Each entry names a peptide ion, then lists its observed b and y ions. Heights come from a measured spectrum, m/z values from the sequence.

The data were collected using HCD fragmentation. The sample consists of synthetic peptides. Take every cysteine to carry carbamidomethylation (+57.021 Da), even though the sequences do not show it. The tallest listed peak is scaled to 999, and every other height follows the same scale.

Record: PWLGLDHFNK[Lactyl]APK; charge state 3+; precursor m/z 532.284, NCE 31
147.113 178 y1
244.166 999 y2
284.139 701 b2
315.203 162 y3
397.223 93 b3
410.211 38 b7++
457.248 167 y7++
514.762 157 y8++
515.319 161 y4
540.767 57 b9++
571.304 41 y9++
599.814 477 y10++
629.362 186 y5
640.825 48 b10++
656.356 712 y11++
676.343 19 b11++
682.356 115 b6
749.396 280 y12++
776.430 252 y6
913.489 118 y7
1028.516 117 y8
1141.600 20 y9
1198.621 106 y10
1280.642 2 b10
1311.706 22 y11

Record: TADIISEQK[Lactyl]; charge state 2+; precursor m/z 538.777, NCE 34
173.092 37 b2
288.119 183 b3
347.193 474 y2
401.203 201 b4
476.235 179 y3
563.267 999 y4
676.351 735 y5

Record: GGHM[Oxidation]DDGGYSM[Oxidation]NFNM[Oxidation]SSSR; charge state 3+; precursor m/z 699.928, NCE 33
175.119 439 y1
252.109 280 b3
262.151 242 y2
349.183 303 y3
399.145 144 b4
436.215 578 y4
514.171 64 b5
583.250 468 y5
629.198 175 b6
686.220 118 b7
697.293 999 y6
743.241 592 b8
844.362 349 y7
906.305 521 b9
958.405 481 y8
993.337 210 b10
1105.440 111 y9
1254.415 62 b12

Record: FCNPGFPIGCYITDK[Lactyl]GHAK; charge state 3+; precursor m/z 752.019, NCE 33
147.113 149 y1
218.150 113 y2
306.677 35 y5++
355.209 134 y3
412.230 237 y4
414.714 45 y7++
471.256 42 y8++
552.788 54 y9++
612.346 525 y5
661.314 50 y11++
727.373 301 y6
828.421 999 y7
839.917 50 y14++
868.427 143 y15++
941.505 490 y8
950.424 20 b16++
990.450 27 b9
1104.568 407 y9
1321.620 193 y11
1735.847 32 y15

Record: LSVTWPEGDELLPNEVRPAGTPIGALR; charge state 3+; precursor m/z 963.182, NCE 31
175.119 44 y1
201.123 103 b2
300.192 20 b3
401.239 87 b4
416.262 1 y4
476.782 6 y10++
554.833 23 y11++
587.319 36 b5
604.367 53 y12++
626.398 6 y6
725.910 3 y14++
774.436 189 y15++
784.468 12 y8
813.414 3 b7
830.978 52 y16++
855.505 5 y9
870.436 2 b8
887.520 46 y17++
952.042 117 y18++
952.557 132 y10
1009.555 5 y19++
1038.066 140 y20++
1102.587 27 y21++
1114.505 5 b10
1151.114 999 y22++
1207.727 3 y12
1236.642 4 b23++
1244.153 162 y23++
1294.677 62 y24++
1336.770 2 y13

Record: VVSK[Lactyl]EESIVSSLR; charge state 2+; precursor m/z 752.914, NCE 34
175.119 156 y1
199.144 241 b2
286.176 38 b3
288.203 42 y2
375.235 80 y3
462.267 293 y4
486.292 18 b4
561.336 297 y5
610.330 30 y10++
615.335 27 b5
653.846 16 y11++
674.420 167 y6
761.452 427 y7
890.494 662 y8
1019.537 999 y9
1219.653 197 y10
1306.685 916 y11
1405.753 35 y12

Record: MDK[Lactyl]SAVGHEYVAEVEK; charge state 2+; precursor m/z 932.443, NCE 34
147.113 530 y1
247.075 101 b2
276.155 539 y2
375.224 450 y3
447.191 714 b3
504.266 207 y4
534.223 165 b4
552.272 98 y9++
575.304 337 y5
580.783 67 y10++
595.761 176 b10++
605.260 155 b5
645.295 77 b11++
665.836 97 y12++
674.372 200 y6
680.814 56 b12++
704.328 90 b6
709.352 100 y13++
809.410 240 y14++
837.435 211 y7
898.409 197 b8
966.478 218 y8
1027.451 283 b9
1103.537 387 y9
1160.558 999 y10
1190.515 397 b10
1259.627 285 y11
1289.583 320 b11
1330.664 178 y12
1360.620 235 b12
1417.696 167 y13
1489.663 435 b13
1588.731 164 b14
1717.774 59 b15

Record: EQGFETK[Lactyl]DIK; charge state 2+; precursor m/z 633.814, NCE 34
147.113 320 y1
258.108 150 b2
260.197 441 y2
315.130 54 b3
375.224 295 y3
462.198 10 b4
476.753 18 y7++
575.340 299 y4
676.388 761 y5
805.430 761 y6
952.499 198 y7
1009.520 999 y8
1137.579 6 y9

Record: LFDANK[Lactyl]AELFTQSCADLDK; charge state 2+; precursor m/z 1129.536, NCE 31
147.113 510 y1
261.160 582 b2
262.140 404 y2
375.224 591 y3
376.187 858 b3
447.224 203 b4
490.251 404 y4
561.267 999 b5
592.766 72 y10++
611.311 250 b10++
721.319 11 y6
761.383 721 b6
769.380 55 b13++
808.351 10 y7
832.420 227 b7
884.914 31 b15++
936.409 63 y8
941.946 34 y16++
961.463 422 b8
998.970 40 b17++
1037.457 8 y9
1072.994 65 y18++
1074.547 260 b9
1184.525 20 y10
1221.615 285 b10
1322.663 21 b11
1426.652 12 y12

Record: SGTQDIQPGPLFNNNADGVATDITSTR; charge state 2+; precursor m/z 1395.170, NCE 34
175.119 588 y1
363.199 257 y3
464.246 426 y4
489.194 854 b5
577.330 778 y5
602.278 398 b6
692.357 290 y6
730.337 316 b7
793.405 250 y7
864.442 885 y8
1020.532 999 y10
1030.506 270 y20++
1135.559 408 y11
1206.596 346 y12
1320.639 235 y13